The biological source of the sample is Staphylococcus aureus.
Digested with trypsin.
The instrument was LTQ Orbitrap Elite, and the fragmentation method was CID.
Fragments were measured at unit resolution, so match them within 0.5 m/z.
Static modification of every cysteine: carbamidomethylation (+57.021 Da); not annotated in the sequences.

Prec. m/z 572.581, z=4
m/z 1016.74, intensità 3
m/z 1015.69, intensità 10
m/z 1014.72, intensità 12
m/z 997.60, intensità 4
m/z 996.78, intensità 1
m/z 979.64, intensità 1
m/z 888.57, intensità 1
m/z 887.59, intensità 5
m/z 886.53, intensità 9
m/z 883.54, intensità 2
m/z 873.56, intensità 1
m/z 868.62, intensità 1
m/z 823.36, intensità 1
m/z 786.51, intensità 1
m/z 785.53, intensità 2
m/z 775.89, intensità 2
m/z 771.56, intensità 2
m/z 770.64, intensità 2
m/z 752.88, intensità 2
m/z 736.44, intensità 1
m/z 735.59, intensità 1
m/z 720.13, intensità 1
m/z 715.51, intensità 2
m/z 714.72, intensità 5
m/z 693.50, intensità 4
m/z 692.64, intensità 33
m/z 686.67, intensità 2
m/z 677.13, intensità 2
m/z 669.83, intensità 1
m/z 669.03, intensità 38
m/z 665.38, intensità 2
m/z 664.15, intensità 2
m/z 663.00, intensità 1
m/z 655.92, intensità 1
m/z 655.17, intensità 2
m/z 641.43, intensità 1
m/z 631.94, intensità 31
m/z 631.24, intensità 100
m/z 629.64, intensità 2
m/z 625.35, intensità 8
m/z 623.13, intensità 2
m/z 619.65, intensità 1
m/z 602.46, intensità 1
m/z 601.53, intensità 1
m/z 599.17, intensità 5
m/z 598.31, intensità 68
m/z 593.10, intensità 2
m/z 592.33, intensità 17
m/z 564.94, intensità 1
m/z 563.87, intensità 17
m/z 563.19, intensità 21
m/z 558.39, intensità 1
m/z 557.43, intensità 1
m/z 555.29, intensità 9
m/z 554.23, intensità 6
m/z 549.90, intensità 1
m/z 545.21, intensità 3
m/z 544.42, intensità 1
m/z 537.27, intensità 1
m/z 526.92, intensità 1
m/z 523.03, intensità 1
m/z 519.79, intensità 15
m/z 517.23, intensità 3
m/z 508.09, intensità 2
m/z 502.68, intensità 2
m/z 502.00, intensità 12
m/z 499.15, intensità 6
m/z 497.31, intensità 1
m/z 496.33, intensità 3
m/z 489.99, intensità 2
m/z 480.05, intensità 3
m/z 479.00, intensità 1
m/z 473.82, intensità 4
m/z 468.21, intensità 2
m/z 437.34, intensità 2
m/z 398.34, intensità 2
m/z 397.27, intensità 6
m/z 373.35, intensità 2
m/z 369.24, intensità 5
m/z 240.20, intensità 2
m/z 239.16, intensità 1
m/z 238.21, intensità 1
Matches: {"[-17.0265]-QTALVELLKHKPKATEEQLK": 0.99}
Mods: cyclisation to pyroglutamate on the N-terminus | Theoretical neutral mass: 2286.2947 Da | Explained intensity: 53% | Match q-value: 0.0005 | Observed mass: 2286.295 Da
Peak labels: 369.24 -> a(4); 397.27 -> b(4); 398.34 -> b(4)+i; 496.33 -> b(5); 517.23 -> y(4); 555.29 -> y(14)^3; 598.31 -> y(15)^3; 625.35 -> b(6); 631.24 -> y(16)^3; 655.17 -> y(11)^2; 669.03 -> y(17)^3; 692.64 -> y(18)^3; 1014.72 -> b(18)^2